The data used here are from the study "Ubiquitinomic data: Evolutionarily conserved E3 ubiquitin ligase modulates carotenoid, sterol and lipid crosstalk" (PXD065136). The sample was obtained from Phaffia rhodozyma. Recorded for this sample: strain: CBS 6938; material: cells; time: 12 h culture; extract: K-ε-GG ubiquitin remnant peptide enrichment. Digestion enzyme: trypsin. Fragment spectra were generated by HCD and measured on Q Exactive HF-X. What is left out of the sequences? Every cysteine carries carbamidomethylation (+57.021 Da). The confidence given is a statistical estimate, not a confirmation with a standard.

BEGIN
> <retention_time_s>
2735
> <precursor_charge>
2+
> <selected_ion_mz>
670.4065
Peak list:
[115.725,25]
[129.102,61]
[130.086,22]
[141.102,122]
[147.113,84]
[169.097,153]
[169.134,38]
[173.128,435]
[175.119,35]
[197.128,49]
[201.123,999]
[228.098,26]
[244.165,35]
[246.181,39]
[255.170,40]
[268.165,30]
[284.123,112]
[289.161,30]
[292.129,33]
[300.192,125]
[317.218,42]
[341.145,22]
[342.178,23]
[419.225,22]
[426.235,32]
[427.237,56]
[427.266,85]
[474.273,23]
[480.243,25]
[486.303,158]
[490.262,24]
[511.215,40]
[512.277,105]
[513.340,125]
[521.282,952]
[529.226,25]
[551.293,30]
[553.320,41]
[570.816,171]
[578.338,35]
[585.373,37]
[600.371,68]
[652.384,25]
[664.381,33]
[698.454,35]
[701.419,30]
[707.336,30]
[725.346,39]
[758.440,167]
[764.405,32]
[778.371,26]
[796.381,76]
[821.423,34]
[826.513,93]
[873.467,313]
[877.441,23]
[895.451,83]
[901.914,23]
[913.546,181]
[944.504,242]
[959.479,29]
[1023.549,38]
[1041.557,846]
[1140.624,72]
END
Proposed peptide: IAK(+114.04)SGALVPLTR
Estimated probability: 0.90
Calculated monoisotopic mass: 1338.7983 Da
Precursor error: +0.1 ppm
Share of listed intensity explained: 9%
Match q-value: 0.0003
Organism: Phaffia rhodozyma
Observed mass: 1338.798 Da
Residues whose order the peaks leave open: I1-K3, G5-A6, P9-T11
Peak identities: y1 (175.119), y4 (486.303), y5 (585.373), y6 (698.454), y8 (826.513), y9 (913.546), b3 (427.266)